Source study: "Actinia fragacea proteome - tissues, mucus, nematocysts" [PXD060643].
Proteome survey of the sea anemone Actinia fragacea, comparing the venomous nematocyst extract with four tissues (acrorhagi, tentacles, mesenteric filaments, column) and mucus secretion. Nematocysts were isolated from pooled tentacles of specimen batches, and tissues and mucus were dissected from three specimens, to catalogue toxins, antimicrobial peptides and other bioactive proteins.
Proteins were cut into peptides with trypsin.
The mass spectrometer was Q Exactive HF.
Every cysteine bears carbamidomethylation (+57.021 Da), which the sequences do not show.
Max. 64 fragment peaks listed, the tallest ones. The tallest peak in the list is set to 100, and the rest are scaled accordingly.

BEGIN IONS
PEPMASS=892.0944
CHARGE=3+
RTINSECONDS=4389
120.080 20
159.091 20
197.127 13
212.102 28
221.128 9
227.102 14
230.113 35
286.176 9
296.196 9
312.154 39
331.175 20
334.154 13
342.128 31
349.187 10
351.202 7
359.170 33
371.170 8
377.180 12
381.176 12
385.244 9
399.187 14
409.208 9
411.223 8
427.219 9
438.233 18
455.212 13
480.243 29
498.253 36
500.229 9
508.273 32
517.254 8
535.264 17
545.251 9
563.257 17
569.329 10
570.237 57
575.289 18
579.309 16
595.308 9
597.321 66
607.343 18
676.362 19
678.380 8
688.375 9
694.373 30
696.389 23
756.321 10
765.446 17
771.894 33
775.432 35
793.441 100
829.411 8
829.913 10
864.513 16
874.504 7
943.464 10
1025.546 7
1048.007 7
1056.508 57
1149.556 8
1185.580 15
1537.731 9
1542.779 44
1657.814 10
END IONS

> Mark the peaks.
y3 = 351.202; y4 = 438.233; y5 = 575.289; y6 = 688.375; y9 = 1025.546; y10 = 1185.580; y13 = 1542.779; y13²⁺ = 771.894; y14 = 1657.814; y14²⁺ = 829.411; y16²⁺ = 943.464; y18²⁺ = 1056.508; y19²⁺ = 1149.556; b3 = 230.113; b4 = 377.180; b5 = 563.257; y18-NH3²⁺ = 1048.007; b3-H2O = 212.102; b4-H2O = 359.170; b5-H2O = 545.251; a4 = 349.187; a5 = 535.264; internal PED = 342.128; internal PEDI = 455.212; internal PEDID = 570.237; immonium F = 120.080; immonium W = 159.091; y14²⁺+i = 829.913

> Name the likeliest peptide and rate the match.
GATFWPEDIDPFLCTHVIHSFGK
Confidence: secure

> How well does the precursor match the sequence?
The error is -2.7 ppm relative to the theoretical m/z of 892.0968.

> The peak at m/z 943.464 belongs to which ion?
m/z 943.464 represents y16²⁺, namely the last 16 residues (DIDPFLCTHVIHSFGK), charge 2+.